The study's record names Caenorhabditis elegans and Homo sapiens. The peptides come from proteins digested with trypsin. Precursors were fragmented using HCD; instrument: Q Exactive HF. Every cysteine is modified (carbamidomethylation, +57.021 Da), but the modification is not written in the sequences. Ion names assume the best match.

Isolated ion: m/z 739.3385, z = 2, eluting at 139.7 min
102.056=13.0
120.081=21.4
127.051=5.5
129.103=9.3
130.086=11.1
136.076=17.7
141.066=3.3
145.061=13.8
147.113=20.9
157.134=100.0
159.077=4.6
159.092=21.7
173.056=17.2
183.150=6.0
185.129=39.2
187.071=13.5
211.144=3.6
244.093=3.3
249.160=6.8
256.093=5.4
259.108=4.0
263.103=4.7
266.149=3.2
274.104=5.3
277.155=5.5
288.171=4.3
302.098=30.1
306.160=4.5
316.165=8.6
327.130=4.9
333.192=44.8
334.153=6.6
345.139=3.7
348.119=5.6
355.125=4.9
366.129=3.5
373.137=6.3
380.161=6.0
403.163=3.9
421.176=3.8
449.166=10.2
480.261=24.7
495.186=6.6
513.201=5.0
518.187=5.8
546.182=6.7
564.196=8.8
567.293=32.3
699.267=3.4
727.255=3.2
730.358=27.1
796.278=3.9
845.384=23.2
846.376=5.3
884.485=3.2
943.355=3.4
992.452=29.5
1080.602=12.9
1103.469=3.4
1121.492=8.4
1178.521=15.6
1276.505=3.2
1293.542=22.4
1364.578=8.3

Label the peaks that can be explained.
147.113  y1+
333.192  y2+
480.261  y3+
567.293  y4+
730.358  y5+
845.384  y6+
992.452  y7+
1121.492  y8+
1178.521  y9+
1293.542  y10+
1364.578  y11+
185.129  b2+
129.103  y1-H2O+
130.086  y1-NH3+
316.165  y2-NH3+
1276.505  y10-NH3+
157.134  a2+
145.061  N[Deamidated]G-CO internal
159.077  AN[Deamidated]-CO internal
173.056  N[Deamidated]G internal
187.071  AN[Deamidated] internal
244.093  AN[Deamidated]G internal
263.103  FD internal
302.098  N[Deamidated]GE internal
306.160  FW-CO internal
334.153  FW internal
348.119  DYS-H2O internal
366.129  DYS internal
373.137  AN[Deamidated]GE internal
449.166  N[Deamidated]GEF internal
513.201  FDYS internal
102.056  E immonium
120.081  F immonium
136.076  Y immonium
159.092  W immonium

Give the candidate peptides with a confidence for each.
LAN[Deamidated]GEFDYSFWK
Probability: 0.99

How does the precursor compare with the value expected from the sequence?
The expected m/z is 739.3353, making the error +4.3 ppm.

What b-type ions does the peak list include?
b2.

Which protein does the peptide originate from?
NADH dehydrogenase [ubiquinone] 1 beta subcomplex subunit 10 (ndub-10, Q93831, Caenorhabditis elegans), residues 190 to 201.

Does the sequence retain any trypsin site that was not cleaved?
None.